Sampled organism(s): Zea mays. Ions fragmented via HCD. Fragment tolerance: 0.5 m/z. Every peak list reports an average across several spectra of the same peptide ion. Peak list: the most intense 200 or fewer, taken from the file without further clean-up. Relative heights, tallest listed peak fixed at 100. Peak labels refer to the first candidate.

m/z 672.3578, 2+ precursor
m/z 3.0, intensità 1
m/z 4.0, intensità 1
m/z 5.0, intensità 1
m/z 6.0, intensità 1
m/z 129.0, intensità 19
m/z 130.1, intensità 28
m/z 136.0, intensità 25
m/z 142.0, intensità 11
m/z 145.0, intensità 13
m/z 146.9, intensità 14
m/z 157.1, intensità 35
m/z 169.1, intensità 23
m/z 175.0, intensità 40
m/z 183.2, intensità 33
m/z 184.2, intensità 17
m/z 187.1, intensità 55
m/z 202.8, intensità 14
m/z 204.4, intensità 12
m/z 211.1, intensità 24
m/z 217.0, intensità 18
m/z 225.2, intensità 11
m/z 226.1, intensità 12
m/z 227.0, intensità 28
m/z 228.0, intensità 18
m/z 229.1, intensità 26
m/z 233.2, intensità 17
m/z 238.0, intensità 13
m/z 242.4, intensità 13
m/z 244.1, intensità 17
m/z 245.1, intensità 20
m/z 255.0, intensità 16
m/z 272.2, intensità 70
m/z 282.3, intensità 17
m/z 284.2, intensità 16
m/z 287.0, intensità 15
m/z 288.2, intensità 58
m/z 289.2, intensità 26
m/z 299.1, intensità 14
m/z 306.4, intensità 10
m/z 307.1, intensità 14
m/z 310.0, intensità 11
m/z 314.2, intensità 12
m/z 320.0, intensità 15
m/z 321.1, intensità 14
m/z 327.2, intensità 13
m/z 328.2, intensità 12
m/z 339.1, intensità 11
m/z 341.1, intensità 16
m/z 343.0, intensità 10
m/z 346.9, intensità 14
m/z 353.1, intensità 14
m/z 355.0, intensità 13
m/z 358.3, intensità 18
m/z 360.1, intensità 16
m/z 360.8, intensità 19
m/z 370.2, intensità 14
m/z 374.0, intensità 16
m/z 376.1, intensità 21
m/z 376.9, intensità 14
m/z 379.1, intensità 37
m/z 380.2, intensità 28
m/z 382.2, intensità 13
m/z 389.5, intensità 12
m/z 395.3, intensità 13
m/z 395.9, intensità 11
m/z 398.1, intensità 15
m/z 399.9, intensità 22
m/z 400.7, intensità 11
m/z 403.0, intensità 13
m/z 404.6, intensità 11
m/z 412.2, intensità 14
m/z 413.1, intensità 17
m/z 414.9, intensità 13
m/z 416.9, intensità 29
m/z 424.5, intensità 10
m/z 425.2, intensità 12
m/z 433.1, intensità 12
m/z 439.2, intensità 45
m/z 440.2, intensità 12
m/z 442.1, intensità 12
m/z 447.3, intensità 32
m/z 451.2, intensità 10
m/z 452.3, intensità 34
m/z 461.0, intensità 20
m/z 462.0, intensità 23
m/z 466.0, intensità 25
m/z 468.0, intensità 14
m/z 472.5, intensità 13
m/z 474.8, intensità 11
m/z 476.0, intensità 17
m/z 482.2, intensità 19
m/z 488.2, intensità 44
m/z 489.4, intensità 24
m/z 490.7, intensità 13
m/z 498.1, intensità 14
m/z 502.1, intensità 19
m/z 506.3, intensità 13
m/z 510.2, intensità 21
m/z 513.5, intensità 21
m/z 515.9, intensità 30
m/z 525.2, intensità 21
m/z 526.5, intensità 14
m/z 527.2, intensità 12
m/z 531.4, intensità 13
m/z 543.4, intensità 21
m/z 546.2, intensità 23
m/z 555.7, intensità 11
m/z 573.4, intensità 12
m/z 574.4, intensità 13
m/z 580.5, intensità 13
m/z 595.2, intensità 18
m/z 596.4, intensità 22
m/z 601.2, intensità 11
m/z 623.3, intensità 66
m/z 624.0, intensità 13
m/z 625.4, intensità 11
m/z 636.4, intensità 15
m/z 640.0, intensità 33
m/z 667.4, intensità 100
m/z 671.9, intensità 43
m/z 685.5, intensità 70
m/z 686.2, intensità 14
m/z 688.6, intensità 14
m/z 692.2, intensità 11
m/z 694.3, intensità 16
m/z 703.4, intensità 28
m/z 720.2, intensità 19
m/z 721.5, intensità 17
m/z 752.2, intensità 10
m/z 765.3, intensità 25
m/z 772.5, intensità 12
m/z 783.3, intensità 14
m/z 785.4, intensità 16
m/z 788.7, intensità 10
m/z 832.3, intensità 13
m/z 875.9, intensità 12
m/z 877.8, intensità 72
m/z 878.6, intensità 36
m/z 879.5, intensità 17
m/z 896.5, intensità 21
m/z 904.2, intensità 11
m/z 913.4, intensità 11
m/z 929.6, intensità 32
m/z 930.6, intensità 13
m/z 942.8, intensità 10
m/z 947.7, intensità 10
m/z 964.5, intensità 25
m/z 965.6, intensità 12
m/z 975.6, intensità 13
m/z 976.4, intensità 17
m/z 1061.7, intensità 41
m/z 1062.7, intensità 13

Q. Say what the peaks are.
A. 175.0 y1, 272.2 y2, 439.2 y3, 510.2 y4, 694.3 y6, 765.3 y7, 488.2 y9(2+), 721.5 b8, 412.2 y4-H3PO4, 596.4 y6-H3PO4, 667.4 y7-H3PO4, 964.5 y10-H3PO4, 1061.7 y11-H3PO4, 703.4 b8-H2O, 157.1 a2 or y1-H2O, 341.1 y3-H3PO4 or a4, 440.2 y3 M+1, 965.6 y10-H3PO4 M+1, 1062.7 y11-H3PO4 M+1

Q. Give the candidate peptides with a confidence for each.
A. LAPSPLAALAS[Phospho]PR [very high]

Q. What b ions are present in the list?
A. b8.

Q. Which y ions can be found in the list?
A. y1, y2, y3, y4, y6, y7 and y9.

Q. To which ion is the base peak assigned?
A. The signal at m/z 667.4 corresponds to y7-H3PO4, namely the last 7 residues (AALASPR), charge 1+ after loss of phosphoric acid.